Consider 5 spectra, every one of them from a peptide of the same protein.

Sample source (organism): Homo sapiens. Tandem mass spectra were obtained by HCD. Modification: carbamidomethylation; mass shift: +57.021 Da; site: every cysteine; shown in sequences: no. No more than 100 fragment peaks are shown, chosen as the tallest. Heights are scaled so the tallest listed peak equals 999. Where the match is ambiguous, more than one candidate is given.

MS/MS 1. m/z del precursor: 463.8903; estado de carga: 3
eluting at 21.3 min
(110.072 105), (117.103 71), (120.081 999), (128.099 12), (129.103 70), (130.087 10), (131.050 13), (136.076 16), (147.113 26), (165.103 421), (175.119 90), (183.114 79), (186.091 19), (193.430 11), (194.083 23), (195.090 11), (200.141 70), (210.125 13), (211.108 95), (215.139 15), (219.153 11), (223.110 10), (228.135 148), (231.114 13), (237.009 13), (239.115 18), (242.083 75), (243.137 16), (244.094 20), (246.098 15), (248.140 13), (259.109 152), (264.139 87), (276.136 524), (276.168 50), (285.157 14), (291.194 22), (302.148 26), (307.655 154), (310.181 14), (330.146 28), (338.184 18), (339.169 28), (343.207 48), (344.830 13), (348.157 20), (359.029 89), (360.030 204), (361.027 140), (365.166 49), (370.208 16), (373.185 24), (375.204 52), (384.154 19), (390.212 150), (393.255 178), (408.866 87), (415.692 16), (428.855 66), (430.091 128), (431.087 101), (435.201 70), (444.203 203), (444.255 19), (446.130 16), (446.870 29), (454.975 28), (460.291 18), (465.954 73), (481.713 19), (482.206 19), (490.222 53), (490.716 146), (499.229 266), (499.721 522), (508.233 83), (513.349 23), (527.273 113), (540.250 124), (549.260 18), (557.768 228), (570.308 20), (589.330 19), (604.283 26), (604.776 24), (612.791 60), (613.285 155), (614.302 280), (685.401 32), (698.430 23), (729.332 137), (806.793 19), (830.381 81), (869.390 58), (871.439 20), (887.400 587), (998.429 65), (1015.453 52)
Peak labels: y1 at 175.12; y2 at 276.17; y3 at 390.21; y4 at 527.27; y4++ at 264.14; y5 at 614.30; y5++ at 307.66; y6 at 729.33; y6++ at 365.17; y7 at 830.38; y7++ at 415.69; y8 at 887.40; y8++ at 444.20; y9 at 1015.45; y9++ at 508.23; y10++ at 557.77; b2 at 276.14; b3 at 375.20; y3-NH3 at 373.19; y8-H2O at 869.39; y8-H2O++ at 435.20; y9-NH3 at 998.43; y9-H2O++ at 499.23; y9-NH3++ at 499.72; y10-NH3++ at 549.26; y11-H2O++ at 612.79; y11-NH3++ at 613.29; b2-NH3 at 259.11; a2 at 248.14; int QV-CO at 200.14; int QV at 228.14; int VQG at 285.16; immonium H at 110.07; immonium F at 120.08
Best candidate: FQVQGTDSHNTR (secure, 99%)

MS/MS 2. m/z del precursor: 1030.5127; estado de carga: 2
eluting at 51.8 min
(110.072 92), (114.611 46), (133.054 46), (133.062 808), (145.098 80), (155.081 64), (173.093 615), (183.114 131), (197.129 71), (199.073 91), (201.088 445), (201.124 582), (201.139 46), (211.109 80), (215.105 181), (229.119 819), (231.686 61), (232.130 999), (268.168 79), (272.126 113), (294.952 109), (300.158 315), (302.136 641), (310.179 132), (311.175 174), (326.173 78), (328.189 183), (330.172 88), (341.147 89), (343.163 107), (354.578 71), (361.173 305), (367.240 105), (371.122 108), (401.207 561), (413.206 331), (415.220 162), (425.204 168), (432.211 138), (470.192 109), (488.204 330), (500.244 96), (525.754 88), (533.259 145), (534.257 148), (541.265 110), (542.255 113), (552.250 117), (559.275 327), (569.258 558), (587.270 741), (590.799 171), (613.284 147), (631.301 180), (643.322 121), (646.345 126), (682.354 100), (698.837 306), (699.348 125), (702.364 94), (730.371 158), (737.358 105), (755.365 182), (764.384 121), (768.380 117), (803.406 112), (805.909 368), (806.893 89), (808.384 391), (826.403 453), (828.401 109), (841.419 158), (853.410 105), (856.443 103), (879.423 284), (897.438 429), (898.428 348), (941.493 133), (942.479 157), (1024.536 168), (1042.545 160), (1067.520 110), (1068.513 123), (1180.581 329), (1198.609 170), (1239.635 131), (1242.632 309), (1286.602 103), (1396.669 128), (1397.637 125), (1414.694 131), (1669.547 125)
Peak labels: y1 at 133.06; y2 at 232.13; y3 at 361.17; y4 at 432.21; y5 at 533.26; y6 at 646.35; b2 at 229.12; b3 at 328.19; b5 at 500.24; b6 at 587.27; b8 at 755.37; b9 at 826.40; b10 at 897.44; b13 at 1198.61; b15 at 1414.69; y2-NH3 at 215.11; y3-H2O at 343.16; b2-H2O at 211.11; b3-H2O at 310.18; b4-H2O at 425.20; b6-H2O at 569.26; b8-H2O at 737.36; b9-H2O at 808.38; b10-H2O at 879.42; b12-H2O at 1067.52; b13-H2O at 1180.58; b15-H2O at 1396.67; a2 at 201.12; a6 at 559.28; int TA-CO at 145.10; int TA-H2O at 155.08; int TA at 173.09; int AE at 201.09; int VDG at 272.13; int AEV at 300.16; int TAE at 302.14; int PAAA at 311.18; int TAEV at 401.21; int EITA at 415.22
Best candidate: EVVDGSPAAASTISEITAEVN (secure, 99%)

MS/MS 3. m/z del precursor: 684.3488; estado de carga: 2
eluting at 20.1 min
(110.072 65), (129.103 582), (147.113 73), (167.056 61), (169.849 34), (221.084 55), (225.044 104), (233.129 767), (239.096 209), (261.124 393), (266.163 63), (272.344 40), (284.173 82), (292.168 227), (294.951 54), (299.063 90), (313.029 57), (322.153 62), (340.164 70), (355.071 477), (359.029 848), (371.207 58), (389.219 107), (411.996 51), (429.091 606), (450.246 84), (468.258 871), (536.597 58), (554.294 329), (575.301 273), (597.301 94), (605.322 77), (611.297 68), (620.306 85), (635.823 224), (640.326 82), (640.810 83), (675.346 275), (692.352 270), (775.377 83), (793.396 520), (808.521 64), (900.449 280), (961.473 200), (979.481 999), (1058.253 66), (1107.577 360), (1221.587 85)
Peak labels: y1 at 147.11; y2 at 284.17; y3 at 371.21; y4 at 468.26; y5 at 605.32; y6 at 692.35; y7 at 793.40; y8 at 979.48; y9 at 1107.58; y9++ at 554.29; y10++ at 635.82; b2 at 261.12; b3 at 389.22; b4 at 575.30; b7 at 900.45; b10 at 1221.59; b10++ at 611.30; y1-H2O at 129.10; y2-H2O at 266.16; y4-H2O at 450.25; y7-H2O at 775.38; y8-H2O at 961.47; a2 at 233.13; p-H2O++ at 675.35; int YK at 292.17; int SHP at 322.15; immonium H at 110.07
Best candidate: PYKWTSHPSHK (secure, 99%)

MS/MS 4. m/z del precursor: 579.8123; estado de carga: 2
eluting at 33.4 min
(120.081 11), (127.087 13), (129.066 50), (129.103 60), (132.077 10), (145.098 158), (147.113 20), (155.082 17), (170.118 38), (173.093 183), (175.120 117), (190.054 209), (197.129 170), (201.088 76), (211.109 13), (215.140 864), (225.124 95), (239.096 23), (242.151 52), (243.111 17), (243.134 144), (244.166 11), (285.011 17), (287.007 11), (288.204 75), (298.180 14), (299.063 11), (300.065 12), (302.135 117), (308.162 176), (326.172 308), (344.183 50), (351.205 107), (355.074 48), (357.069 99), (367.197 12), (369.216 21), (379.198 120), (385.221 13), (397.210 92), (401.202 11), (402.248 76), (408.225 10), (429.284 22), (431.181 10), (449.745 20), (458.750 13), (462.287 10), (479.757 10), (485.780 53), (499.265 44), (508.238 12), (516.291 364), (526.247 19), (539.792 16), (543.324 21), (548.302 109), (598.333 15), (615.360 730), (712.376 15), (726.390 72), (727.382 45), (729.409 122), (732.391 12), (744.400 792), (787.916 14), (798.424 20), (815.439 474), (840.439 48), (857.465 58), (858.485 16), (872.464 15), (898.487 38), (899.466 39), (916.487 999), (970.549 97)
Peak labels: y1 at 175.12; y2 at 288.20; y3 at 402.25; y4 at 516.29; y5 at 615.36; y6 at 744.40; y7 at 815.44; y7++ at 408.23; y8 at 916.49; y8++ at 458.75; b2 at 243.13; b3 at 344.18; y3-NH3 at 385.22; y4-NH3 at 499.27; y5-NH3 at 598.33; y6-H2O at 726.39; y6-NH3 at 727.38; y8-NH3 at 899.47; y8-H2O++ at 449.75; b2-H2O at 225.12; b3-H2O at 326.17; b4-H2O at 397.21; a2 at 215.14; int TA-CO at 145.10; int TA-H2O at 155.08; int TA at 173.09; int AE at 201.09; int TAE at 302.14; int TAEV at 401.20
Best candidate: EITAEVNNLR (secure, 99%)

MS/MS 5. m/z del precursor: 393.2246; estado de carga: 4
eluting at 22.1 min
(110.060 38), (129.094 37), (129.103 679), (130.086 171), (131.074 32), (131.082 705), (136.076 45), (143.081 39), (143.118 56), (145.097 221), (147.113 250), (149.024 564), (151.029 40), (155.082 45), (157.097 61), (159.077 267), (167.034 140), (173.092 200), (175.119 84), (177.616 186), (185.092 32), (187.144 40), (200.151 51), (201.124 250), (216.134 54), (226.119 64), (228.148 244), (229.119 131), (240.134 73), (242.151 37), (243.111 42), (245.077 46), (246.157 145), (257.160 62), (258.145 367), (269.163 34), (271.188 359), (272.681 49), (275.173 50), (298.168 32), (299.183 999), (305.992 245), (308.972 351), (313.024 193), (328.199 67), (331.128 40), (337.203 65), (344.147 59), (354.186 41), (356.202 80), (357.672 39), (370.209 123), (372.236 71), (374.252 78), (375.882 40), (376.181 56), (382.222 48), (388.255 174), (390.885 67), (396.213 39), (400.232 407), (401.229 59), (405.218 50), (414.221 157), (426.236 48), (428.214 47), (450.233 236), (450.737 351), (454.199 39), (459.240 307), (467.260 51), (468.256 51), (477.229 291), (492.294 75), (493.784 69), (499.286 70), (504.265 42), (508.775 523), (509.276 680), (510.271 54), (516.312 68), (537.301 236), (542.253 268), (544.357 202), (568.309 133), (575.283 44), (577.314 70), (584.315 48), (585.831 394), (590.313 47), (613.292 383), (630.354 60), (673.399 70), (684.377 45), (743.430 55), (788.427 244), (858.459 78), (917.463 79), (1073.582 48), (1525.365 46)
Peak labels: y1 at 147.11; y2 at 275.17; y3 at 388.26; y4 at 516.31; y5 at 630.35; y6 at 743.43; y7 at 858.46; y8++ at 493.78; y9 at 1073.58; y9++ at 537.30; y10++ at 585.83; y10+++ at 390.89; b2 at 228.15; b3 at 299.18; b4 at 400.23; b6 at 584.32; b8++ at 414.22; y1-H2O at 129.10; y1-NH3 at 130.09; y2-H2O at 257.16; y2-NH3 at 258.15; y4-NH3 at 499.29; y10-NH3++ at 577.31; b4-H2O at 382.22; b8-H2O++ at 405.22; a2 at 200.15; a3 at 271.19; a4 at 372.24; int QLQ at 370.21; int PSKD at 428.21
Best candidate: RAATPSKDINQLQK (secure, 99%)

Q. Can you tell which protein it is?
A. Villin-like protein (VILL, O15195).

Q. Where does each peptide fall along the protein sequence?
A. RAATPSKDINQLQK (235-248), FQVQGTDSHNTR (511-522), PYKWTSHPSHK (707-717), EVVDGSPAAASTISEITAEVN (718-738), EITAEVNNLR (732-741).

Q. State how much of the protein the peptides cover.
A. Sequence coverage is 7% (61 of 856 residues).